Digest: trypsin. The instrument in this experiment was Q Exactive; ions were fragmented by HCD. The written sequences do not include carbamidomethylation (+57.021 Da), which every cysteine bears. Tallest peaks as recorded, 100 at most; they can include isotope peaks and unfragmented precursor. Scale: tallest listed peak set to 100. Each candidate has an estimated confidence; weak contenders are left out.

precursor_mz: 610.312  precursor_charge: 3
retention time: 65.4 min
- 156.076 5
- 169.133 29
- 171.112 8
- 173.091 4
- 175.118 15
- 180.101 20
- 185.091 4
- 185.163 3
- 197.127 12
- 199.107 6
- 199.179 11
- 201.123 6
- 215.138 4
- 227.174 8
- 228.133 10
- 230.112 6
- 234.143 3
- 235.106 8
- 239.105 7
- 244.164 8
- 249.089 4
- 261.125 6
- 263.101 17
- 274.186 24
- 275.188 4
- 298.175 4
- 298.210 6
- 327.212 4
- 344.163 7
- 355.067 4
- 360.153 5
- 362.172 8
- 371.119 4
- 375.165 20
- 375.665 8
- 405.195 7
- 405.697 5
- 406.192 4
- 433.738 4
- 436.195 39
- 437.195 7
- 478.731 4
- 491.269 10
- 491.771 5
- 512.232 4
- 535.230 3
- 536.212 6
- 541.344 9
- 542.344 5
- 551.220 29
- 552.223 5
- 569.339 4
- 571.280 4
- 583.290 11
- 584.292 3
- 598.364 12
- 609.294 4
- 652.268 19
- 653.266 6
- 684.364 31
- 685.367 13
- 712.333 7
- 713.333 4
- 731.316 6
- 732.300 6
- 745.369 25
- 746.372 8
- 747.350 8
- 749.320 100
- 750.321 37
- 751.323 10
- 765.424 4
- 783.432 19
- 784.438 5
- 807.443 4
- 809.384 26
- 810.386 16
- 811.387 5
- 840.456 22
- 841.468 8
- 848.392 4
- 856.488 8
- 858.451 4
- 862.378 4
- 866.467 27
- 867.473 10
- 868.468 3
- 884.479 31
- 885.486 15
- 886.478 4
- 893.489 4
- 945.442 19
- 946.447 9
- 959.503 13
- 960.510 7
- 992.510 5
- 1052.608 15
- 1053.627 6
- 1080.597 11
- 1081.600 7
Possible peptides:
1. IGRIEDVTPVPTDCTR, very high, 99%
Modified residues: only the fixed ones
Formula: C76H129N23O27S
Share of listed intensity explained: 59%
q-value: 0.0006
Observed mass: 1827.914 Da
Fragment matches: 175.12 y1 +R, 436.20 y3 +CT, 551.22 y4 +D, 652.27 y5 +T, 749.32 y6 +P, 375.17 y6++, 848.39 y7 +V, 945.44 y8 +P, 171.11 b2 +IG, 327.21 b3 +R, 569.34 b5 +IE, 684.36 b6 +D, 783.43 b7 +V, 884.48 b8 +T, 491.27 b9++ +P, 1080.60 b10 +V, 731.32 y6-H2O, 732.30 y6-NH3, 765.42 b7-H2O, 866.47 b8-H2O, 433.74 b8-H2O++, 541.34 a5, 856.49 a8, 1052.61 a10, 169.13 int PV-CO, 197.13 int PV, 199.11 int TP, 201.12 int VT, 298.18 int VTP, 375.67 y6++ isotope, 437.20 y3 isotope, 491.77 b9++ isotope, 542.34 a5 isotope, 552.22 y4 isotope, 653.27 y5 isotope, 685.37 b6 isotope, 750.32 y6 isotope, 751.32 y6 2nd isotope, 784.44 b7 isotope, 867.47 b8-H2O isotope, 885.49 b8 isotope, 946.45 y8 isotope, 1081.60 b10 isotope